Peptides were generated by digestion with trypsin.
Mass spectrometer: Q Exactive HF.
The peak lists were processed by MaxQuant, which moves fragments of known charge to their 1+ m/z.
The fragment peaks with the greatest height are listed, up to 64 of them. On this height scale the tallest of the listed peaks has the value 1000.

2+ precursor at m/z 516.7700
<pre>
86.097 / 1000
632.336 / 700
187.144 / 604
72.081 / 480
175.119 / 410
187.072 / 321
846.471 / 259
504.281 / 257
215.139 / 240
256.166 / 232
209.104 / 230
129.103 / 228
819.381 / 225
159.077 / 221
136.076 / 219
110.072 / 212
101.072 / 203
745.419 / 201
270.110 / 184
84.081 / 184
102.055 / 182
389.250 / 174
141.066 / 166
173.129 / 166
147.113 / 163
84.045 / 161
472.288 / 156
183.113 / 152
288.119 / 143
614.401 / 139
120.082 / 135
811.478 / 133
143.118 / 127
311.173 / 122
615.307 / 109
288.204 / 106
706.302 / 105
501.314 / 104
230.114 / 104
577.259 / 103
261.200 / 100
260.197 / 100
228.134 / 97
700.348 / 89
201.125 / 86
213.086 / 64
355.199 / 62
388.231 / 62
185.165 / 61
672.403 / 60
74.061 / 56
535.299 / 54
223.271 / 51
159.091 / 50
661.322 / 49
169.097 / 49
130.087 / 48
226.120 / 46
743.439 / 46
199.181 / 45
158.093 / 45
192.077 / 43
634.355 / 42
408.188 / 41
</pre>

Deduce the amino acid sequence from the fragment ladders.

Precursor: m/z 516.7700; charge: 2+; neutral mass: 1031.525 Da.

Reading from the C-terminal end, the y series starts at water plus a proton (19.018):
y1 175.119: +156.101 = R
y2 288.204: +113.085 = L/I
y3 389.250: +101.046 = T
y4 504.281: +115.031 = D
y5 632.336: +128.055 = Q
y6 745.419: +113.083 = L/I
y7 846.471: +101.052 = T
Taking the last y ion from MH+ leaves 186.06 = a gap that may be W, or A + D, or E + G (this step gives no order)

b ladder, read from the N-terminal end, beginning with a proton (1.007):
b 187.072: +186.065 = a gap that may be W, or A + D, or E + G (this step gives no order)
b 288.119: +101.047 = T

What the steps support is {186.065}TLQDTLR; they leave the rest open. I and L are not distinguished.

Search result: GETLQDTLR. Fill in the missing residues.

- GE: calculated 186.064, observed 186.065
Whole peptide: calculated 1031.525 Da, measured 1031.525.

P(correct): 99%
Fragment matches:
74.061 immonium T
84.045 immonium E-H2O
86.097 immonium L/I
101.072 immonium Q
102.055 immonium E
158.093 y_1-NH3+
159.077 a_2+
175.119 y_1+
187.072 b_2+
270.110 b_3-H2O+
288.119 b_3+
288.204 y_2+
389.250 y_3+
504.281 y_4+
615.307 y_5-NH3+
632.336 y_5+
745.419 y_6+
846.471 y_7+